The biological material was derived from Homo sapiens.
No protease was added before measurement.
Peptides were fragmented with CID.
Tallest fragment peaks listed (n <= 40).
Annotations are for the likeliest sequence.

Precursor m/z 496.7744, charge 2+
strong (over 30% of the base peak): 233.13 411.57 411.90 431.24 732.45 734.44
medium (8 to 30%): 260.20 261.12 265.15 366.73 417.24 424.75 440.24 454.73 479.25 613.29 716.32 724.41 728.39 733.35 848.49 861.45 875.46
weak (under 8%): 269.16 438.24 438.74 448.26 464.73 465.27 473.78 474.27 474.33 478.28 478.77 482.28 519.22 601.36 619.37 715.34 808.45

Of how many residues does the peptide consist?
9 amino acid residues.

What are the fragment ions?
y2 +KL at 260.20; y4 +TL at 474.33; y6 +PY at 734.44; y7 +N at 848.49; y7^2+ at 424.75; b5 at 519.22; b7 +TL at 733.35; b8 +K at 861.45; b7-H2O at 715.34; b7-NH3 at 716.32

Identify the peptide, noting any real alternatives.
GSNPYTLKL
Assignment confidence: 0.99

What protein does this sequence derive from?
Heterogeneous nuclear ribonucleoprotein L-like (HNRNPLL, Q8WVV9), residues 526 to 534.

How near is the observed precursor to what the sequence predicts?
By calculation the m/z is 496.7742, which means an error of +0.4 ppm.

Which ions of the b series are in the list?
b5, b7 and b8.

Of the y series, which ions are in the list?
y2, y4, y6 and y7.